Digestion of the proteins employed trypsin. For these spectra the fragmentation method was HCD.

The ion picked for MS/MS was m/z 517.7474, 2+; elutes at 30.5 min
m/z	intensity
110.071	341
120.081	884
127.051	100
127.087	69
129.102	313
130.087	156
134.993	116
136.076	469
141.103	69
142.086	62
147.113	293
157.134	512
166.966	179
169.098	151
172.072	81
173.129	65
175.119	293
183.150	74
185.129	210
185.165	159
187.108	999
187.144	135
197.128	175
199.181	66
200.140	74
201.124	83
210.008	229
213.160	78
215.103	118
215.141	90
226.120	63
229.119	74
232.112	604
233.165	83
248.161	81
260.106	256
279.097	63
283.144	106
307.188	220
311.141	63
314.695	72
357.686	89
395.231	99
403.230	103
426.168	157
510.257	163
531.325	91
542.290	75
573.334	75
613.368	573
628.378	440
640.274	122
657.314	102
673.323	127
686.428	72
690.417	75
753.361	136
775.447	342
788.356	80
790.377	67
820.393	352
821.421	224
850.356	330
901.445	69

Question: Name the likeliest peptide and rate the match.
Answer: DVFYDFTK
Probability: 99%
Alternative assignments: none

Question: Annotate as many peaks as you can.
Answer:
F immonium: 120.08
y1-H2O: 129.10
y1-NH3: 130.09
Y immonium: 136.08
y1: 147.11
a2: 187.11
b2: 215.10
y2: 248.16
y3: 395.23
internal FYD: 426.17
y4: 510.26
y5: 673.32
y6: 820.39
y7-H2O: 901.45

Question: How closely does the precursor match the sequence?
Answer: The error is +4.4 ppm relative to the theoretical m/z of 517.7451.